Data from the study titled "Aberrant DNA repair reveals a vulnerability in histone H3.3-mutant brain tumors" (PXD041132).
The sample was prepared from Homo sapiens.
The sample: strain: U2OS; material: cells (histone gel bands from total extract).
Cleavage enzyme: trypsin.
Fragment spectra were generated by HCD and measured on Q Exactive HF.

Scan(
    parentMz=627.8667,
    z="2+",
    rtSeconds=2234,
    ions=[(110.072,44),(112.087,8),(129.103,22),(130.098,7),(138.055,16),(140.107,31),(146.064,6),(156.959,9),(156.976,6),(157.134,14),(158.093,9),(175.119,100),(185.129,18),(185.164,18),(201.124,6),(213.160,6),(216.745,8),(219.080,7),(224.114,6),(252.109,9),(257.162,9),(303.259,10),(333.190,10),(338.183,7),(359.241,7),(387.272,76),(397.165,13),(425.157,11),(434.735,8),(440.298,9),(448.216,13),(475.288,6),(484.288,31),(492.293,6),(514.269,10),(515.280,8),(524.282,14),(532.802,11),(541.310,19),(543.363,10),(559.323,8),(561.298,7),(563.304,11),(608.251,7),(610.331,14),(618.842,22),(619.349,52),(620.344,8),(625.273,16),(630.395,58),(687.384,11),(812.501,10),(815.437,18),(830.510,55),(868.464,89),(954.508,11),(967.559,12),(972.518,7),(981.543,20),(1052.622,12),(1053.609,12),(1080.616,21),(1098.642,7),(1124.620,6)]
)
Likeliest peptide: LAVRQQGDLVR
Estimated confidence: 99%
Close rivals: none in contention
Mass error: -1.3 ppm
Matched intensity: 51%
Bond coverage: 7 of 10
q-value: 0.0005
Measured neutral mass: 1253.719 Da
Peak annotations: 175.119 = y_1 | 387.272 = y_3 | 559.323 = y_5 | 687.384 = y_6 | 815.437 = y_7 | 185.129 = b_2 | 440.298 = b_4 | 868.464 = b_8 | 434.735 = b_8++ | 981.543 = b_9 | 1080.616 = b_10 | 158.093 = y_1-NH3 | 257.162 = y_2-NH3 | 484.288 = y_4-H2O | 541.310 = y_5-H2O | 954.508 = y_8-NH3 | 1124.620 = y_10-NH3 | 157.134 = a_2 | 1052.622 = a_10 | 619.349 = precursor-NH3++ | 185.164 = internal LV-CO | 213.160 = internal LV | 112.087 = immonium R-NH3